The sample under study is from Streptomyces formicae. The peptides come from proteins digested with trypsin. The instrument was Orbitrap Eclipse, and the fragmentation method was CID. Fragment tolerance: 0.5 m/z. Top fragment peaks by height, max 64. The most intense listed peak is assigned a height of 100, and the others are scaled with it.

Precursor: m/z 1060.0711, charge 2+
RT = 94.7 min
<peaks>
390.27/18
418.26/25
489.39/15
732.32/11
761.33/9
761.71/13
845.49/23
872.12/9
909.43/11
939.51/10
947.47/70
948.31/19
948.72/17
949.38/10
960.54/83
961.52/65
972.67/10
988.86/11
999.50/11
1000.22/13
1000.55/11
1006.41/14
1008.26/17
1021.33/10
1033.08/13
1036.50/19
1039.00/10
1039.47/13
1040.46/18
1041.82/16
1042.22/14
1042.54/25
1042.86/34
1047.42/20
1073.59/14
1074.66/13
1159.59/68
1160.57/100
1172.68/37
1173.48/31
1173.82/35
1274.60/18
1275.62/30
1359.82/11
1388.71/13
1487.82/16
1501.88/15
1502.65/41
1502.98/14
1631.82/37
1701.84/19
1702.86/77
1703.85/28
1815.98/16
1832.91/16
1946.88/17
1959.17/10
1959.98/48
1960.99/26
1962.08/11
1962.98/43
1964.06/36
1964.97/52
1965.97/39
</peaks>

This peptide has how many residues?
A total of 15 residues.

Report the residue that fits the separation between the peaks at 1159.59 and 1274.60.
Subtraction gives 115.01, which matches the residue mass of aspartate (D) (115.03).

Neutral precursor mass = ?
Result 2118.128 Da; calc: (m/z − 1.00728) × 2.

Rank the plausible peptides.
[TMTpro]-LAENIDLVWQTDELR
How sure: 0.99
Could also be: none

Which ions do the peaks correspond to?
{"390.27": "a1+", "418.26": "b1+", "489.39": "b2+", "732.32": "b4+", "761.33": "y6+", "845.49": "b5+", "947.47": "y7+", "948.31": "y7+ 13C", "960.54": "b6+", "961.52": "b6+ 13C", "1073.59": "b7+", "1159.59": "y9+", "1172.68": "b8+", "1173.48": "b8+ 13C", "1274.60": "y10+", "1501.88": "y12+", "1701.84": "y14+", "1702.86": "b12+", "1703.85": "b12+ 13C"}

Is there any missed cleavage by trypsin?
Zero missed sites.

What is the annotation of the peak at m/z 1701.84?
m/z 1701.84 is due to y14+, that is, the last 14 residues (AENIDLVWQTDELR), charge 1+.